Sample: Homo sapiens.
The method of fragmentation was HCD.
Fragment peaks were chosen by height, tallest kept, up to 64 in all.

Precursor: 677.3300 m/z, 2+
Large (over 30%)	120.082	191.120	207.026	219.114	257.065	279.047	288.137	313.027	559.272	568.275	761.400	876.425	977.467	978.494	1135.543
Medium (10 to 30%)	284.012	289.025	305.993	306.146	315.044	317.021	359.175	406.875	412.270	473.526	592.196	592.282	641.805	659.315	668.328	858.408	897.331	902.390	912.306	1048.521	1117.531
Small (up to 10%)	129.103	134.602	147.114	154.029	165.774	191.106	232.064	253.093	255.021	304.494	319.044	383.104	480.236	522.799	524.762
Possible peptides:
  AFSATDSFDHKK	99%
Elemental formula: C60H88N16O20; Backbone bonds with an ion: 8 of 11; Protein match: Parvalbumin alpha (PVALB, P20472); Protein positions: 18-29; Taxon: Homo sapiens
Assignments: a(2) = 191.120 | y(8) = 977.467 | y(10) = 1135.543 | imm F = 120.082 | y(10)-H2O 2+ = 559.272 | b(2) = 219.114 | b(3)-H2O = 288.137 | y(10) 2+ = 568.275 | y(6) = 761.400 | y(7) = 876.425 | b(3) = 306.146 | y(3) = 412.270 | y(7)-H2O = 858.408 | precursor-H2O 2+ = 668.328 | y(9) = 1048.521 | y(10)-H2O = 1117.531 | b(4)-H2O = 359.175 | y(11) 2+ = 641.805 | y(9) 2+ = 524.762 | y(8)-H2O 2+ = 480.236 | int. DH = 253.093 | y(1)-H2O = 129.103 | y(1) = 147.114